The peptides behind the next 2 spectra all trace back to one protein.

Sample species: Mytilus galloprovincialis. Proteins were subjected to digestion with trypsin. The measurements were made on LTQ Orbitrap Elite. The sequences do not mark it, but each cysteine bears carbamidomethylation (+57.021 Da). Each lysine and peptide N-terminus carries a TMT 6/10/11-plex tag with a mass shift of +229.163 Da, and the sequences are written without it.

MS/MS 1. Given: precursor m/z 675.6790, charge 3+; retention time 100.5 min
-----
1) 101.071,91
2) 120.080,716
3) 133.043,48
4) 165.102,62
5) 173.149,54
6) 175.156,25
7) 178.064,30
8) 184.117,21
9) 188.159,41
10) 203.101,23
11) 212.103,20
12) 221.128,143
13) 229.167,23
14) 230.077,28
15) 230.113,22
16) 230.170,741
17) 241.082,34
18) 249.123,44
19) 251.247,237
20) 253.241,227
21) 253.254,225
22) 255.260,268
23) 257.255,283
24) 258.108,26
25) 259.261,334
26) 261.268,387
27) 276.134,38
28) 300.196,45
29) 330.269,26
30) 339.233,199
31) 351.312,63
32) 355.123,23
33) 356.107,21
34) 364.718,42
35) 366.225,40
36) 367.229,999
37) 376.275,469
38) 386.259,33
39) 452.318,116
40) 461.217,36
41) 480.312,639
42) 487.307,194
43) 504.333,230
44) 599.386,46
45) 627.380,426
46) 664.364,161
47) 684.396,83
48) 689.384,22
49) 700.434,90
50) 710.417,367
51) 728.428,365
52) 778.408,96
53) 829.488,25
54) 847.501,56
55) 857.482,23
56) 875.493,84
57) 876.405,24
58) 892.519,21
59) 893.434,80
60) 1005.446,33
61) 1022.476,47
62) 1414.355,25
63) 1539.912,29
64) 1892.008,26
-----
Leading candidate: HIFTFQEDNCQK
Match confidence: 99%
Peak assignments: 101.071 [Imm-Q]; 120.080 [Imm-F]; 133.043 [Imm-C(cam)]; 184.117 [b1++]; 221.128 [int. FT-CO]; 230.077 [int. DN]; 230.113 [int. QE-CO]; 230.170 [cleaved tag]; 249.123 [int. FT]; 258.108 [int. QE]; 276.134 [int. FQ]; 339.233 [a1]; 364.718 [b4++]; 367.229 [b1]; 376.275 [y1]; 452.318 [a2]; 480.312 [b2]; 487.307 [y2-NH3]; 504.333 [y2]; 599.386 [a3]; 627.380 [b3]; 664.364 [y3]; 700.434 [a4]; 710.417 [b4-H2O]; 728.428 [b4]; 778.408 [y4]; 847.501 [a5]; 857.482 [b5-H2O]; 875.493 [b5]; 876.405 [y5-NH3]; 893.434 [y5]; 1005.446 [y6-NH3]; 1022.476 [y6]

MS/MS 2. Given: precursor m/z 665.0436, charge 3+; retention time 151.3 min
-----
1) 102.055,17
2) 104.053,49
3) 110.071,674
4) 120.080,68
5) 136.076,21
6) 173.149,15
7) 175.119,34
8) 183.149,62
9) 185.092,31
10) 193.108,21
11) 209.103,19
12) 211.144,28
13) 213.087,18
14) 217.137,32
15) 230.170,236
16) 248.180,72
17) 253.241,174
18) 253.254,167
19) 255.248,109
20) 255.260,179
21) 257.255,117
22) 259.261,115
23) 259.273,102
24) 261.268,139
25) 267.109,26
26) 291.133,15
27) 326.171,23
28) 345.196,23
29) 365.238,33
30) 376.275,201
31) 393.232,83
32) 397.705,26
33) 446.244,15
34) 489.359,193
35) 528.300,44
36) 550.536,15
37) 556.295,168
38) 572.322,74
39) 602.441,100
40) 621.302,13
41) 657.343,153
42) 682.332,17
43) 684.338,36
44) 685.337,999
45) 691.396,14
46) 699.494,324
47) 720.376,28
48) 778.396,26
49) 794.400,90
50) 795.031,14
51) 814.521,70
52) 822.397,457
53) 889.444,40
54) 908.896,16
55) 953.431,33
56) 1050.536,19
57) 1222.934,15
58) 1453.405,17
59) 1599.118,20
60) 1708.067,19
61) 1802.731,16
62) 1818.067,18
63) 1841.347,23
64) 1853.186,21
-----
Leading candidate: YYEHMLIDPLLK
Match confidence: 99%
Peak assignments: 102.055 [Imm-E]; 104.053 [Imm-M]; 110.071 [Imm-H]; 136.076 [Imm-Y]; 183.149 [int. PL-CO]; 185.092 [int. DP-CO]; 211.144 [int. PL]; 213.087 [int. DP]; 230.170 [cleaved tag]; 267.109 [int. EH]; 326.171 [int. IDP]; 365.238 [a1]; 376.275 [y1]; 393.232 [b1]; 489.359 [y2]; 528.300 [a2]; 556.295 [b2]; 602.441 [y3]; 657.343 [a3]; 685.337 [b3]; 699.494 [y4]; 794.400 [a4]; 814.521 [y5]; 822.397 [b4]; 953.431 [b5]

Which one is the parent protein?
Chloride channel CLIC-like protein 1 (MGAL_10B042847, A0A8B6F3W1).

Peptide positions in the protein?
HIFTFQEDNCQK (309-320), YYEHMLIDPLLK (321-332).

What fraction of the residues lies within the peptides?
The peptides cover 24 of the 652 residues, i.e. 4%.